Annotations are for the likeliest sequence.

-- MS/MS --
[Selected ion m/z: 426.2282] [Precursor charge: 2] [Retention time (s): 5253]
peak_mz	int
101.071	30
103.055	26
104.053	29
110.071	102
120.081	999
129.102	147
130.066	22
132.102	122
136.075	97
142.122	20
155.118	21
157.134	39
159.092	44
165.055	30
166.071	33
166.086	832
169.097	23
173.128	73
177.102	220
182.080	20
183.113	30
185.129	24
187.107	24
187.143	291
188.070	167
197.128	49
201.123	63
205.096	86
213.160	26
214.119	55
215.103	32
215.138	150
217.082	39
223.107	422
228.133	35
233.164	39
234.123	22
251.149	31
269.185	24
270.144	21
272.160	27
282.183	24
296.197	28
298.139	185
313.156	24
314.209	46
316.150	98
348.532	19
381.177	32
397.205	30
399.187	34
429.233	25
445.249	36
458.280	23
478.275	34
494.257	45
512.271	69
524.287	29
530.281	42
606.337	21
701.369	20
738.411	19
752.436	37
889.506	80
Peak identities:
m/z 120.081: F immonium
m/z 166.086: y1
m/z 173.128: int TV-CO
m/z 183.113: int TV-H2O
m/z 187.107: int VD-CO
m/z 187.143: a2
m/z 197.128: b2-H2O
m/z 201.123: int TV
m/z 205.096: y2-H2O
m/z 213.160: int IV
m/z 215.103: int VD
m/z 215.138: b2
m/z 217.082: int DT
m/z 223.107: y2
m/z 296.197: b3-H2O
m/z 298.139: int VDT-H2O
m/z 314.209: b3
m/z 316.150: int VDT
m/z 429.233: b4
m/z 512.271: b5-H2O
m/z 530.281: b5
First choice: TIVDTVGF
Confidence in the match: very high
PTMs: none
Formula: C39H62N8O13
Precursor mass error: -2.1 ppm
Residues whose order the peaks leave open: T1-I2

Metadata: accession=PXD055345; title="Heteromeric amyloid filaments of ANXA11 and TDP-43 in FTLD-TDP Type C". Species: Homo sapiens. The sample: material: prefrontal cortex, sarkosyl-insoluble filament extract; clinical group: FTLD-TDP type C; extract: sarkosyl-insoluble, chymotrypsin digest; fraction: 2. Protease: chymotrypsin. Data were collected with HCD fragmentation on Q Exactive Plus.